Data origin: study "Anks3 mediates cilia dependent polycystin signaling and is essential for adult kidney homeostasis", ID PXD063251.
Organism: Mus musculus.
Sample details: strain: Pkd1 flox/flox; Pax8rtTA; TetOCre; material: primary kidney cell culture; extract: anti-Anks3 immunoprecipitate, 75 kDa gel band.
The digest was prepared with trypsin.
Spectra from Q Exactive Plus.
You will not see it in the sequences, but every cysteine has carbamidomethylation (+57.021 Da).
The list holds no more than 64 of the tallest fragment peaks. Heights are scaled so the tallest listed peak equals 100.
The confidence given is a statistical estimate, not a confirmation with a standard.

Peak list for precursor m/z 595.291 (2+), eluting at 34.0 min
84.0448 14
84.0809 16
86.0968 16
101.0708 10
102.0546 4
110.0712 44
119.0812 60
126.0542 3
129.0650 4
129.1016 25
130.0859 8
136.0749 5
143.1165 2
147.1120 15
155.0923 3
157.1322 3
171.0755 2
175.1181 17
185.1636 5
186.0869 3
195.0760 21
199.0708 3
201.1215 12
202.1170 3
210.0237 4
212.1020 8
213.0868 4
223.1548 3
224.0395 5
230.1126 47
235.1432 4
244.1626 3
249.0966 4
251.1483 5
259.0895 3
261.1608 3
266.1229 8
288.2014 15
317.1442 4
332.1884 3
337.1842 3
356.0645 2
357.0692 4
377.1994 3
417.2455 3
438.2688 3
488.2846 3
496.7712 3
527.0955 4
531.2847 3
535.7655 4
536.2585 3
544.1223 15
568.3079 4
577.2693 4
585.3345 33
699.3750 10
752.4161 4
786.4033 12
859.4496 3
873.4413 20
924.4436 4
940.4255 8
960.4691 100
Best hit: TQSSSNPAELR 0.99
Modifications: none; Elemental formula: C47H80N16O20; Monoisotopic mass: 1188.5735 Da; From protein: Phosphatidylinositol 3-kinase regulatory subunit alpha (Pik3r1, P26450); Residues: 152-162; Species: Mus musculus; Order not fixed by the main ion series: T1-Q2
Peaks accounted for:
- y1, 175.12
- y2, 288.20
- y3, 417.25
- y4, 488.28
- y5, 585.33
- y6, 699.38
- y7, 786.40
- y8, 873.44
- y9, 960.47
- b2, 230.11
- b3, 317.14
- y5-NH3, 568.31
- y10-H2O^2, 535.77
- y10-NH3^2, 536.26
- b2-H2O, 212.10
- b2-NH3, 213.09
- a2, 202.12
- E-H2O immonium, 84.04
- L/I immonium, 86.10
- Q immonium, 101.07
- E immonium, 102.05